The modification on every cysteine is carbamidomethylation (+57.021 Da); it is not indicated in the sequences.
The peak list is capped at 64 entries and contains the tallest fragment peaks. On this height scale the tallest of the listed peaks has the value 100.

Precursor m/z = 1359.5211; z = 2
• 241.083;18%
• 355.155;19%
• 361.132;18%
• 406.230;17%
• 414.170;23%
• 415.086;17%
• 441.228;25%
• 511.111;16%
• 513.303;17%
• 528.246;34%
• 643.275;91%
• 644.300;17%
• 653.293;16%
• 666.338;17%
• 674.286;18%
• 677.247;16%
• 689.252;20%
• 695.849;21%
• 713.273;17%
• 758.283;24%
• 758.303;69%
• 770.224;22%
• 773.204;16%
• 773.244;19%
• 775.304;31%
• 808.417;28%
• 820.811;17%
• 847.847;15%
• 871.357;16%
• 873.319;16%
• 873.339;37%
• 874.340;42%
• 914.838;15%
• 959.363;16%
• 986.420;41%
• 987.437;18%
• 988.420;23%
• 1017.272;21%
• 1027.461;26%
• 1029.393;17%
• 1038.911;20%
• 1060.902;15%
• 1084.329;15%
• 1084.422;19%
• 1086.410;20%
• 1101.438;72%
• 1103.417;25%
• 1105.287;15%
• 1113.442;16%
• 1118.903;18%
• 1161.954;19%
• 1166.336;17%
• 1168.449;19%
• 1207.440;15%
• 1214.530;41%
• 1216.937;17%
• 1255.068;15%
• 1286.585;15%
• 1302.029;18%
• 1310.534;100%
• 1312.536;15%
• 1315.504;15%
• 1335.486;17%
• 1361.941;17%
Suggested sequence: STVEEDNDS(+79.97)GGFDALDLDDDSHER (prob. 0.65) / S(+79.97)TVEEDNDSGGFDALDLDDDSHER (prob. 0.30)
Protein: Caspase recruitment domain-containing protein 11 (CARD11, Q9BXL7)
Species: Homo sapiens
Peak assignments (best match):
- 441.23: y3
- 528.25: y4
- 643.28: y5
- 758.28: b7-NH3
- 758.30: y6
- 775.30: b7
- 873.32: b8-NH3
- 873.34: y7
- 914.84: y16++
- 959.36: b9-H3PO4
- 986.42: y8
- 1029.39: y18++
- 1084.42: y9-NH3
- 1101.44: y9
- 1207.44: y21-NH3++
- 1214.53: y10
- 1310.53: p-H3PO4++
- 1335.49: b13-H3PO4

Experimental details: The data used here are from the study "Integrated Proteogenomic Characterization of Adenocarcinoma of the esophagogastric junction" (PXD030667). Sample from Homo sapiens. Proteins were digested with trypsin. The instrument was autoflex.